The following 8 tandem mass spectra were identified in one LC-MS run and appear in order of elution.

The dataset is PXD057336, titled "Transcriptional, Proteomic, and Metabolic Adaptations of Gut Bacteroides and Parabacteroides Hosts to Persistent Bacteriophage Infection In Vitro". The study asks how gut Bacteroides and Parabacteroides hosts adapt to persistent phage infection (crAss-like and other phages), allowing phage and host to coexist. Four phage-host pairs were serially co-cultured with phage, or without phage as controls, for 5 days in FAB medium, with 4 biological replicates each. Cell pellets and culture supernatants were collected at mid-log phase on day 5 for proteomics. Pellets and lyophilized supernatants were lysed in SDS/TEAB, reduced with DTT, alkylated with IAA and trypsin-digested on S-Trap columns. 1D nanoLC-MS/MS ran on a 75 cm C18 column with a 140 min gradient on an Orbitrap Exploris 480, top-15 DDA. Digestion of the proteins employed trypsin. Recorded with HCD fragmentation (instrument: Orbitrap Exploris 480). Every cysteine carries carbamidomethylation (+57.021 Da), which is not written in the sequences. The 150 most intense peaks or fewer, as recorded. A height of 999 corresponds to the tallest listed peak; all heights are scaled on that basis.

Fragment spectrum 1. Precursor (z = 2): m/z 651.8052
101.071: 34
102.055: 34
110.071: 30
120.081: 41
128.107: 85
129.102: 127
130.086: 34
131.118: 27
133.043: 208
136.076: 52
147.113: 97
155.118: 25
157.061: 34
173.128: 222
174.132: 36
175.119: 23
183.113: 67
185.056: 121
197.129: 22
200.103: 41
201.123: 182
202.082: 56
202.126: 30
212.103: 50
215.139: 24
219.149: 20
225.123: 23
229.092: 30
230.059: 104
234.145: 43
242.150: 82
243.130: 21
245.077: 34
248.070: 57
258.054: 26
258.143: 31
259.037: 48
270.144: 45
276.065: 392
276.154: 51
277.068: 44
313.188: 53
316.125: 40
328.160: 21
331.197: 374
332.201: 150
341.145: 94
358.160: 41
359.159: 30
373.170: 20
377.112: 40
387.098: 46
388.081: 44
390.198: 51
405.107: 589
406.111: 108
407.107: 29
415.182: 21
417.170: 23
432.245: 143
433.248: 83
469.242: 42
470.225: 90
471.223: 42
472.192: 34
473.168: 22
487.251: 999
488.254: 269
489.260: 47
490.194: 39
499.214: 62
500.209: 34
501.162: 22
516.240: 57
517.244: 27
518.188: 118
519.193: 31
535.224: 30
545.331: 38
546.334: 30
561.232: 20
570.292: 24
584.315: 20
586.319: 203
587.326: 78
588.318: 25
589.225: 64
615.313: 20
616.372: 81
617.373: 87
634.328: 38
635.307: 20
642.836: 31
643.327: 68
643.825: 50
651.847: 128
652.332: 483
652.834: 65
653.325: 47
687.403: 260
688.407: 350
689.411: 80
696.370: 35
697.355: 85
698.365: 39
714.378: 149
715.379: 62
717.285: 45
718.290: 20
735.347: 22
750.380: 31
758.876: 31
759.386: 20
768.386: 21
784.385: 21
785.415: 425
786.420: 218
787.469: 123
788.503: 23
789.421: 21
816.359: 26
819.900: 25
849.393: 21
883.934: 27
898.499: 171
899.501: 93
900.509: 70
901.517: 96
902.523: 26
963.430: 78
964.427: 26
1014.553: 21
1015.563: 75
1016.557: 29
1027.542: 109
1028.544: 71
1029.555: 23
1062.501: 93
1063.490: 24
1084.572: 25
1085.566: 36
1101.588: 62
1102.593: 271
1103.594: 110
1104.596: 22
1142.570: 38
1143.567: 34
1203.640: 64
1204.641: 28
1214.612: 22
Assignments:
147.113	y(1)
276.154	y(2)
390.198	y(3)
487.251	y(4)
586.319	y(5)
714.378	y(6)
785.415	y(7)
898.499	y(8)
1027.542	y(9)
1142.570	y(10)
276.065	b(2)
405.107	b(3)
518.188	b(4)
589.225	b(5)
717.285	b(6)
816.359	b(7)
129.102	y(1)-H2O
130.086	y(1)-NH3
258.143	y(2)-H2O
373.170	y(3)-NH3
469.242	y(4)-H2O
470.225	y(4)-NH3
696.370	y(6)-H2O
697.355	y(6)-NH3
768.386	y(7)-NH3
258.054	b(2)-H2O
387.098	b(3)-H2O
133.043	a(1)
248.070	a(2)
377.112	a(3)
490.194	a(4)
561.232	a(5)
197.129	VP internal
200.103	AQ internal
212.103	PN internal
245.077	DE internal
313.188	LAQ internal
341.145	PNE internal
358.160	DEL internal
101.071	immonium Q
102.055	immonium E
277.068	b(2) iso1
406.111	b(3) iso1
488.254	y(4) iso1
489.260	y(4) iso2
519.193	b(4) iso1
587.326	y(5) iso1
698.365	y(6)-NH3 iso1
715.379	y(6) iso1
718.290	b(6) iso1
786.420	y(7) iso1
899.501	y(8) iso1
1028.544	y(9) iso1
1029.555	y(9) iso2
1143.567	y(10) iso1
Best candidate: CDELAQVPNEK
How sure: very strong, 99%
Modifications: only the fixed ones; Molecular formula: C53H87N15O21S
Another precursor seems to contribute: VTSNNVAALTPSK [z=2] - b(2) 201.123, y(2) 234.145, y(3) 331.197, y(4) 432.245, b(5) 516.240, y(5) 545.331, b(6) 615.313, y(7) 687.403, y(9) 900.509, y(10) 1014.553, y(11) 1101.588

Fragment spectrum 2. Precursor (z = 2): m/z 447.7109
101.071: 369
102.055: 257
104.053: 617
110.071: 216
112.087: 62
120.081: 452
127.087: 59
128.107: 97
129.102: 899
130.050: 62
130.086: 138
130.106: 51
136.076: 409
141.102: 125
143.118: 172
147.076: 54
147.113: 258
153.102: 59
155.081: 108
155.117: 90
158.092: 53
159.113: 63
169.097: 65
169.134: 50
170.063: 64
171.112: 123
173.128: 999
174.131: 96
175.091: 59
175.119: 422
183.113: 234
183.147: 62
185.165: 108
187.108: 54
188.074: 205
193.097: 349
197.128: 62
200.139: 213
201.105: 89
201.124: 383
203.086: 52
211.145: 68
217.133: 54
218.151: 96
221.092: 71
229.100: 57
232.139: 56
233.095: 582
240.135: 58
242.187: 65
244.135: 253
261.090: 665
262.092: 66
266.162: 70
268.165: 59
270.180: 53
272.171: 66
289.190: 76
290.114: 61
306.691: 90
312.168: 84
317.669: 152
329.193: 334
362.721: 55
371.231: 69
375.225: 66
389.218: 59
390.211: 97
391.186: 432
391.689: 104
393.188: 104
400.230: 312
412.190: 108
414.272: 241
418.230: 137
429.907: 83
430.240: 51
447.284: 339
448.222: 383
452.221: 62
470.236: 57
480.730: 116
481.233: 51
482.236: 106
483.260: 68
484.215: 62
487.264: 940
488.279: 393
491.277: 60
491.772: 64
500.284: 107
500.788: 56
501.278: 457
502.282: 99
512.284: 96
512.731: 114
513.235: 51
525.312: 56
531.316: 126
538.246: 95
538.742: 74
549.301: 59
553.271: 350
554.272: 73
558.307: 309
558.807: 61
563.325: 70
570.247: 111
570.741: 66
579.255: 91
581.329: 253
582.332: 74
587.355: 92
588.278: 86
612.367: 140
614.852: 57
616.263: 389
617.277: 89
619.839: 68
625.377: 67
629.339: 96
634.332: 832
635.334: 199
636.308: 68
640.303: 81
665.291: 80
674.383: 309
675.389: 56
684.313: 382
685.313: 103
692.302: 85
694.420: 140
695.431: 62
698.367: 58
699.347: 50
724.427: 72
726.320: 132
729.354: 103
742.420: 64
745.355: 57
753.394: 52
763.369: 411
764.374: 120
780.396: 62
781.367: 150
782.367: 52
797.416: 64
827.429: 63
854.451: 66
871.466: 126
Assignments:
175.119	y(1)
390.211	y(3)
487.264	y(4)
244.135	y(4) 2+
634.332	y(5)
317.669	y(5) 2+
763.369	y(6)
261.090	b(2)
158.092	y(1)-NH3
470.236	y(4)-NH3
233.095	a(2)
102.055	immonium E
104.053	immonium M
112.087	immonium R-NH3
120.081	immonium F
262.092	b(2) iso1
635.334	y(5) iso1
764.374	y(6) iso1
Best candidate: MEFPTNR
How sure: strong, 95%
Modifications: none; Molecular formula: C38H59N11O12S
Another precursor seems to contribute: EVIKEIQTAGPR [z=3] - y(2) 272.171, y(3) 329.193, y(4) 400.230, y(5) 501.278, y(6) 629.339, y(7) 742.420, y(8) 871.466

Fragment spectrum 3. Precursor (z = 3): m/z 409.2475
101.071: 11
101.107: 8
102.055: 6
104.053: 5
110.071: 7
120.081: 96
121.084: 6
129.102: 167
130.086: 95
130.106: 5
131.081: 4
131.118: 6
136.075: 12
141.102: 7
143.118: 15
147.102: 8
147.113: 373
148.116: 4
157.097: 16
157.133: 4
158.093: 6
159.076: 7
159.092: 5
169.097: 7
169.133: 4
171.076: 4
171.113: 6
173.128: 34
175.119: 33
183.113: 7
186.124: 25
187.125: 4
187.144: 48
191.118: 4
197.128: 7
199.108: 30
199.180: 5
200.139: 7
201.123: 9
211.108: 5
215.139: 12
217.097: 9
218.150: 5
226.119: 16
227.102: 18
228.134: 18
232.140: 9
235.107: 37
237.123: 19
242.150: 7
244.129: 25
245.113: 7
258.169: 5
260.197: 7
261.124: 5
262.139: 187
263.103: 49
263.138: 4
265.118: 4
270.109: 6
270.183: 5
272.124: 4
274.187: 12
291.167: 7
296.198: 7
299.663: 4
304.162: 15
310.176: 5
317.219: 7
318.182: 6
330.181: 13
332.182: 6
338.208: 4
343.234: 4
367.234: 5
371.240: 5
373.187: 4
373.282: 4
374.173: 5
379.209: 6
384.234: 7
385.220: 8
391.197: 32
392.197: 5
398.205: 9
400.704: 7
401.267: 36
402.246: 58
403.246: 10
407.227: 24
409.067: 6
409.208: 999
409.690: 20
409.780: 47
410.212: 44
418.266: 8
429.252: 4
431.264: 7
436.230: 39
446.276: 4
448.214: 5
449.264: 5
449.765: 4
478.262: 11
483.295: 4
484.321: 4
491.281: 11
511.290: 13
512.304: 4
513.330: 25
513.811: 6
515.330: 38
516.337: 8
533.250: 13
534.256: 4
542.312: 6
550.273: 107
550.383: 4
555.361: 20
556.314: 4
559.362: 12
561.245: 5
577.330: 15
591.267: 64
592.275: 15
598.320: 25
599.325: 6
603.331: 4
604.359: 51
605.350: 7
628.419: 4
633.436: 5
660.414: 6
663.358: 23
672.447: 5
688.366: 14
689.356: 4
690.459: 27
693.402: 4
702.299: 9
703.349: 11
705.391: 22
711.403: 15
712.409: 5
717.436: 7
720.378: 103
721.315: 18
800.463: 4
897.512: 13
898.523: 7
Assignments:
175.119	y(1)
274.187	y(2)
402.246	y(3)
515.330	y(4)
258.169	y(4) 2+
628.419	y(5)
800.463	y(7)
897.512	y(8)
449.264	y(8) 2+
201.123	b(2)
483.295	b(5)
242.150	b(5) 2+
598.320	b(6)
299.663	b(6) 2+
711.403	b(7)
158.093	y(1)-NH3
384.234	y(3)-H2O
385.220	y(3)-NH3
183.113	b(2)-H2O
173.128	a(2)
101.071	immonium Q
101.107	immonium K
403.246	y(3) iso1
449.765	y(8) 2+ iso1
516.337	y(4) iso1
599.325	b(6) iso1
712.409	b(7) iso1
898.523	y(8) iso1
Best candidate: TVKPGDIIQVR
How sure: strong, 90%
Modifications: none; Molecular formula: C54H96N16O16
Another precursor seems to contribute: VGINGFGR [z=2] - b(2) 157.097, y(2) 232.140, b(3) 270.183, y(3) 379.209, y(4) 436.230, y(5) 550.273, y(6) 663.358, y(7) 720.378

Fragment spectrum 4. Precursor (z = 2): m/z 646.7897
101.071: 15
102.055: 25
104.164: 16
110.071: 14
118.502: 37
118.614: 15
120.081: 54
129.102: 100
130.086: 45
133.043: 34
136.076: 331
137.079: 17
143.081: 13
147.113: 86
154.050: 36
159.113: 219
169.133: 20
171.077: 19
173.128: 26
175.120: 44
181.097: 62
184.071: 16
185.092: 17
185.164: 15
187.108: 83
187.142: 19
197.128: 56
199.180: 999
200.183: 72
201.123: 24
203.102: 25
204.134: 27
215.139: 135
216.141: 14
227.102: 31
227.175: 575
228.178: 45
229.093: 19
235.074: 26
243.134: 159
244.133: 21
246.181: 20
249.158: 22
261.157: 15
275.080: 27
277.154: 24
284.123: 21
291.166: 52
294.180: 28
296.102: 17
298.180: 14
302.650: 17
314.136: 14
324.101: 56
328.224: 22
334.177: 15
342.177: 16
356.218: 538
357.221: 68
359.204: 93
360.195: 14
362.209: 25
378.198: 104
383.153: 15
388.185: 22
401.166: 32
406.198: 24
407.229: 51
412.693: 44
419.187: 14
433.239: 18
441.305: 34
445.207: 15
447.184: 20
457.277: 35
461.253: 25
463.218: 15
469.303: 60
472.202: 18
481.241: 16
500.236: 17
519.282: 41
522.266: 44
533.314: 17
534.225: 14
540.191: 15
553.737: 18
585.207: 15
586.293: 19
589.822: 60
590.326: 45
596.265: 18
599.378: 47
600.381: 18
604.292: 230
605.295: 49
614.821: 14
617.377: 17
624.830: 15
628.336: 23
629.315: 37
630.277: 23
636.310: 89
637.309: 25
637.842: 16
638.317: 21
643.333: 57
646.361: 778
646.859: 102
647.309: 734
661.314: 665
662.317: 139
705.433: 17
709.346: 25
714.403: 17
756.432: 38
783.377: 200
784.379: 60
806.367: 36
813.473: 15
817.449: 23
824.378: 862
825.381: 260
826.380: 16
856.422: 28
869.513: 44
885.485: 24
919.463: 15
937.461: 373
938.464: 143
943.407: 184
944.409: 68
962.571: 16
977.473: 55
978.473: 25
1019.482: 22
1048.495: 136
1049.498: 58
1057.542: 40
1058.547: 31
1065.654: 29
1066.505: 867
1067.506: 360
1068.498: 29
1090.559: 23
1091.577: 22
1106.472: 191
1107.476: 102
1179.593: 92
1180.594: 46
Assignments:
175.120	y(1)
359.204	y(3)
522.266	y(4)
636.310	y(5)
783.377	y(6)
943.407	y(7)
1106.472	y(8)
553.737	y(8) 2+
187.108	b(2)
342.177	y(3)-NH3
159.113	a(2)
120.081	immonium F
133.043	immonium C(cam)
136.076	immonium Y
137.079	immonium Y iso1
637.309	y(5) iso1
638.317	y(5) iso2
784.379	y(6) iso1
944.409	y(7) iso1
1107.476	y(8) iso1
Best candidate: SVYCFNYPSR
How sure: very strong, 99%
Modifications: only the fixed ones; Molecular formula: C58H81N15O17S
Another precursor seems to contribute: IIEIYGPESSGK [z=2] - y(1) 147.113, y(2) 204.134, b(2) 227.175, y(3) 291.166, b(3) 356.218, y(4) 378.198, b(4) 469.303, y(6) 604.292, y(7) 661.314, y(8) 824.378, y(9) 937.461, y(10) 1066.505, y(11) 1179.593

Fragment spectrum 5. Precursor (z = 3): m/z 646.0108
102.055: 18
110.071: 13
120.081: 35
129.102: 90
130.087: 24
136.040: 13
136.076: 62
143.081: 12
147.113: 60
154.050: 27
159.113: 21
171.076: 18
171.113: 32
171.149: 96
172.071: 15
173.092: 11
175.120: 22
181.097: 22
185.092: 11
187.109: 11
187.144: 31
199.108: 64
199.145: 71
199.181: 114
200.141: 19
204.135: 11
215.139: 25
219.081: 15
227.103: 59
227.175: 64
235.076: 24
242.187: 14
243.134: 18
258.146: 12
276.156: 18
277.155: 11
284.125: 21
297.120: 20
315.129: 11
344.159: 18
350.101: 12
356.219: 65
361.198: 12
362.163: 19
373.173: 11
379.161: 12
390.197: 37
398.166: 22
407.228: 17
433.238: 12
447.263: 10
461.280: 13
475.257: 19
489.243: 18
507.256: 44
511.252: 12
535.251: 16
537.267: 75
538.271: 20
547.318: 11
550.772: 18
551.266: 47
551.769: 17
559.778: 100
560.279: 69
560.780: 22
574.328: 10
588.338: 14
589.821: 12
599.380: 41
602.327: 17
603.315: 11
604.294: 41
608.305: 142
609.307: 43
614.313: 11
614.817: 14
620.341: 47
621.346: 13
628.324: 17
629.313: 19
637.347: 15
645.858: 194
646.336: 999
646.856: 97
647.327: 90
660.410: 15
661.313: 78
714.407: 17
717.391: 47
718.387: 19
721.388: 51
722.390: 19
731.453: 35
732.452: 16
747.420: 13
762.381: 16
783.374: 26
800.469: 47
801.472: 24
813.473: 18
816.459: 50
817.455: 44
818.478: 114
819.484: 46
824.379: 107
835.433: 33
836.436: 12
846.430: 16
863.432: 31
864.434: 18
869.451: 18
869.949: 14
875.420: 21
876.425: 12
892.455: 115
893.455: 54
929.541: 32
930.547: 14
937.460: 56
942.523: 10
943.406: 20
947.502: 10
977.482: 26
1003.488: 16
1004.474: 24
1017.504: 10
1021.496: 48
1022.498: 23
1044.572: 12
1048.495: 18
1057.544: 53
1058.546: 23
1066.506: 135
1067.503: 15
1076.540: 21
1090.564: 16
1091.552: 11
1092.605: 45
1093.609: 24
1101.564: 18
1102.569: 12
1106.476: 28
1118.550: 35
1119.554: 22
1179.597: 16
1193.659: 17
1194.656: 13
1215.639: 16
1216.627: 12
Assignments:
147.113	y(1)
276.156	y(2)
390.197	y(3)
537.267	y(4)
608.305	y(5)
721.388	y(6)
361.198	y(6) 2+
835.433	y(7)
892.455	y(8)
1021.496	y(9)
511.252	y(9) 2+
1118.550	y(10)
559.778	y(10) 2+
869.451	y(16) 2+
199.145	b(2)
660.410	b(6)
731.453	b(7)
818.478	b(8)
1044.572	b(10)
1215.639	b(12)
129.102	y(1)-H2O
130.087	y(1)-NH3
258.146	y(2)-H2O
373.173	y(3)-NH3
875.420	y(8)-NH3
1003.488	y(9)-H2O
1004.474	y(9)-NH3
550.772	y(10)-H2O 2+
551.266	y(10)-NH3 2+
800.469	b(8)-H2O
171.149	a(2)
284.125	PEG internal
379.161	GYAS internal
398.166	PEGN internal
102.055	immonium E
120.081	immonium F
136.076	immonium Y
538.271	y(4) iso1
551.769	y(10)-NH3 2+ iso1
560.279	y(10) 2+ iso1
560.780	y(10) 2+ iso2
609.307	y(5) iso1
722.390	y(6) iso1
732.452	b(7) iso1
801.472	b(8)-H2O iso1
819.484	b(8) iso1
836.436	y(7) iso1
869.949	y(16) 2+ iso1
876.425	y(8)-NH3 iso1
893.455	y(8) iso1
1022.498	y(9) iso1
1119.554	y(10) iso1
Best candidate: VVIKGYASPEGNLAFNEK
How sure: very strong, 99%
Modifications: none; Molecular formula: C88H138N22O27
Another precursor seems to contribute: IIEIYGPESSGK [z=2] - y(2) 204.135, b(2) 227.175, b(3) 356.219, y(6) 604.294, y(7) 661.313, y(8) 824.379, y(9) 937.460, y(10) 1066.506, y(11) 1179.597

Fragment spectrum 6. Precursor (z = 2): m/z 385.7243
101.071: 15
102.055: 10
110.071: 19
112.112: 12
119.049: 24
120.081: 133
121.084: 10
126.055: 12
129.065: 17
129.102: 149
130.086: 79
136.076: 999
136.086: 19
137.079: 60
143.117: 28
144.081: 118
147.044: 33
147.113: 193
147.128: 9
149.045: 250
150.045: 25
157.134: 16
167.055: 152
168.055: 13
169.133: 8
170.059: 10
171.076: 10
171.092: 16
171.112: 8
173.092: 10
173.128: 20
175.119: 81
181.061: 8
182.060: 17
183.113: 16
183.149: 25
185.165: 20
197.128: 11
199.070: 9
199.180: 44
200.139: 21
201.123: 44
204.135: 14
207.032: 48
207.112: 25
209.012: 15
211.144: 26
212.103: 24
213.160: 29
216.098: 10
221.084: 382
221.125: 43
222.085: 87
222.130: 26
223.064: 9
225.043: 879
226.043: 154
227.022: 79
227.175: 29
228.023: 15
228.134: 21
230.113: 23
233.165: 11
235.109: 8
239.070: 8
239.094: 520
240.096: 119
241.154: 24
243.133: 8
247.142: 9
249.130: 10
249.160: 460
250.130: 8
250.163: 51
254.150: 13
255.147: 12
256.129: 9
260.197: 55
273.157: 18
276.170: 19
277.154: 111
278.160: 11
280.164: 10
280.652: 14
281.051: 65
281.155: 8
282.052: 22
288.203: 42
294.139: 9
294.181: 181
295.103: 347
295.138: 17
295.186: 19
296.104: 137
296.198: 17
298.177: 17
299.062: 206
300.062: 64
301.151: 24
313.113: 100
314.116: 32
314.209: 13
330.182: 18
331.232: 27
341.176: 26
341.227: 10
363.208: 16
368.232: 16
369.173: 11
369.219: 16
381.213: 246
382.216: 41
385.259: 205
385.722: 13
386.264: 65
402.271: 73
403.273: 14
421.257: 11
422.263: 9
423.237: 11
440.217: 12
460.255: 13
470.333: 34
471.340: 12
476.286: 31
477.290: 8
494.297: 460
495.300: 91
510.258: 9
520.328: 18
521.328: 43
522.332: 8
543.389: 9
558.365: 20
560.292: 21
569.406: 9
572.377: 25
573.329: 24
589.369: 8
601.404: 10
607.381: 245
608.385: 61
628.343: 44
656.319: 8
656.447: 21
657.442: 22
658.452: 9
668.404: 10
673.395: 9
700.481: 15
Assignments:
147.113	y(1)
260.197	y(2)
331.232	y(3)
402.271	y(4)
572.377	y(6)
199.070	b(2)
369.173	b(4)
440.217	b(5)
129.102	y(1)-H2O
130.086	y(1)-NH3
314.209	y(3)-NH3
181.061	b(2)-H2O
239.070	b(3)-NH3
171.076	a(2)
385.722	precursor 2+
101.071	immonium Q
403.273	y(4) iso1
Best candidate: (pyro)-QSGLAALK
How sure: strong, 90%
Modifications: cyclisation to pyroglutamate on the N-terminus; Molecular formula: C34H59N9O11

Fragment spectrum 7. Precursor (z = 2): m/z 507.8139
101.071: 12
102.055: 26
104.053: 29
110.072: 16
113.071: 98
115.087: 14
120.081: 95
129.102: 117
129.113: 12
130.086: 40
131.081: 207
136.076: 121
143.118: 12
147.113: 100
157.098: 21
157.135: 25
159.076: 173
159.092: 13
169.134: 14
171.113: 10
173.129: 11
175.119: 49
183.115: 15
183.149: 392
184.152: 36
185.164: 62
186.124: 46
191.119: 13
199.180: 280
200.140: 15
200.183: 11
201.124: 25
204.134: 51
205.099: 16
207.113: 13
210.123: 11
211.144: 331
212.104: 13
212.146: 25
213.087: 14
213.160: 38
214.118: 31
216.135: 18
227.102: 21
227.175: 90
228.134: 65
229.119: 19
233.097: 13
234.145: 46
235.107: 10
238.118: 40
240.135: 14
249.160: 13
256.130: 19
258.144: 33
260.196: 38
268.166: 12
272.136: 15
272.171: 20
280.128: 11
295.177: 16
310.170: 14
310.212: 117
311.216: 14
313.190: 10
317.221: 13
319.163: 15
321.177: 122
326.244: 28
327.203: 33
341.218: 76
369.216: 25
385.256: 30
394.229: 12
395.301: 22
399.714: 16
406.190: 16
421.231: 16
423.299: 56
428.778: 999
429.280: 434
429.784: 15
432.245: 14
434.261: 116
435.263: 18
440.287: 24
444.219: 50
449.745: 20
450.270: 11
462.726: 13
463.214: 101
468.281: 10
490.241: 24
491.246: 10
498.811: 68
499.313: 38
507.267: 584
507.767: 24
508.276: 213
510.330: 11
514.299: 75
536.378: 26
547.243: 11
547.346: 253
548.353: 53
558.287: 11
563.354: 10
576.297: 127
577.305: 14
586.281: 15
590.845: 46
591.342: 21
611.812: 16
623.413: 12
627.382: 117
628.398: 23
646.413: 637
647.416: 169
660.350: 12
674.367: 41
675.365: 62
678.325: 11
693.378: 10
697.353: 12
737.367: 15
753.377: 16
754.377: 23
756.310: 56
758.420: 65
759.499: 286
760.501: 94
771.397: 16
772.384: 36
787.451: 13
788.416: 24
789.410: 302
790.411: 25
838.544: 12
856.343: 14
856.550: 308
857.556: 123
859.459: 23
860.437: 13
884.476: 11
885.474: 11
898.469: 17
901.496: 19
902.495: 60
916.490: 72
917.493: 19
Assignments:
147.113	y(1)
234.145	y(2)
321.177	y(3)
434.261	y(4)
547.346	y(5)
646.413	y(6)
759.499	y(7)
856.550	y(8)
428.778	y(8) 2+
159.076	b(2)
256.130	b(3)
369.216	b(4)
468.281	b(5)
129.102	y(1)-H2O
130.086	y(1)-NH3
216.135	y(2)-H2O
628.398	y(6)-H2O
838.544	y(8)-H2O
238.118	b(3)-H2O
450.270	b(5)-H2O
563.354	b(6)-H2O
131.081	a(2)
228.134	a(3)
498.811	precursor-H2O 2+
173.129	LS-CO internal
183.149	PL-CO internal
185.164	LV-CO internal
201.124	LS internal
211.144	PL internal
213.160	LV internal
310.212	PLV internal
326.244	LVI internal
423.299	PLVI internal
536.378	PLVIL internal
623.413	PLVILS internal
184.152	PL-CO internal iso1
212.146	PL internal iso1
311.216	PLV internal iso1
429.280	y(8) 2+ iso1
429.784	y(8) 2+ iso2
435.263	y(4) iso1
499.313	precursor-H2O 2+ iso1
548.353	y(5) iso1
647.416	y(6) iso1
760.501	y(7) iso1
857.556	y(8) iso1
Best candidate: GTPLVILSSK
How sure: very strong, 99%
Modifications: none; Molecular formula: C46H83N11O14
Another precursor seems to contribute: IINVLGSDGK [z=2] - y(2) 204.134, b(2) 227.175, y(3) 319.163, b(3) 341.218, y(4) 406.190, b(4) 440.287, y(5) 463.214, y(6) 576.297, y(7) 675.365, y(8) 789.410, y(9) 902.495

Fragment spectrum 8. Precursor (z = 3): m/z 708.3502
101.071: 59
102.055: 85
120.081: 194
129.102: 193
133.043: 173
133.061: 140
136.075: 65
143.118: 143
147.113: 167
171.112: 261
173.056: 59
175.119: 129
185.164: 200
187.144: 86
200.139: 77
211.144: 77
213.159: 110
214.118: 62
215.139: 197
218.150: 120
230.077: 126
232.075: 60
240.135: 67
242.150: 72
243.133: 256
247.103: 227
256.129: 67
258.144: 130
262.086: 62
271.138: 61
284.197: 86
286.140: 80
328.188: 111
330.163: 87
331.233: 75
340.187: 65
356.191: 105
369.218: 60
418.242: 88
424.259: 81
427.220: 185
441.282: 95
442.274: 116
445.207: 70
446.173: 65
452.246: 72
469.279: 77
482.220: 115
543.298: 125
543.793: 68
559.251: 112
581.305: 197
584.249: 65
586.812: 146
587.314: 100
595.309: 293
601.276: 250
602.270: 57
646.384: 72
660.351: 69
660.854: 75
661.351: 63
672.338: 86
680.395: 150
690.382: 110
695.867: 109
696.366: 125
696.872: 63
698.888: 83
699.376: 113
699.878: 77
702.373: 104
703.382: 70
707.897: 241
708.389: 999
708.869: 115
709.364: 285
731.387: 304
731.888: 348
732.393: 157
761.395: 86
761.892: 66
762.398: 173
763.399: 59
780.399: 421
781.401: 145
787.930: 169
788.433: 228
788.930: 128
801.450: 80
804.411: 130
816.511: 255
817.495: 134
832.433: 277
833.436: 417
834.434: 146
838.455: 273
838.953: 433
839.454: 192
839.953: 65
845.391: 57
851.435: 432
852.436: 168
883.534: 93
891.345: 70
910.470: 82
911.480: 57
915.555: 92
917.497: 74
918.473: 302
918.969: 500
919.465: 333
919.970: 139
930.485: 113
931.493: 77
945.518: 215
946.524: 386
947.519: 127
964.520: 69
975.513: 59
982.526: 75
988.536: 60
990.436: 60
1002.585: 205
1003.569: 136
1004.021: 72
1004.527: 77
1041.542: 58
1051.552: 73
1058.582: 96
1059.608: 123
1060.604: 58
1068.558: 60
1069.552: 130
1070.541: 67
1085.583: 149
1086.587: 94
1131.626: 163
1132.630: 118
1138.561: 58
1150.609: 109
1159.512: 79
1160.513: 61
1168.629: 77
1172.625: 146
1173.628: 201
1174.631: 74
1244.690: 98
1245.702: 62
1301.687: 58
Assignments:
175.119	y(1)
418.242	y(4)
581.305	y(5)
780.399	y(7)
851.435	y(8)
964.520	y(9)
232.075	b(2)
601.276	b(6)
845.391	b(8)
1159.512	b(11)
584.249	b(6)-NH3
271.138	GVN internal
445.207	PFAE internal
559.251	PFAEN internal
672.338	PFAENL internal
101.071	immonium Q
102.055	immonium E
120.081	immonium F
133.043	immonium C(cam)
136.075	immonium Y
781.401	y(7) iso1
852.436	y(8) iso1
1160.513	b(11) iso1
Best candidate: ACGVNVPFAENLAAQYAATR
How sure: strong, 90%
Modifications: only the fixed ones; Molecular formula: C92H143N27O29S; Organism: Bacteroides intestinalis
Another precursor seems to contribute: NGLCTIAAFNKEVNEQLAK [z=3] - y(1) 147.113, y(2) 218.150, y(3) 331.233, y(6) 702.373, y(7) 801.450, y(8) 930.485, y(9) 1058.582, y(10) 1172.625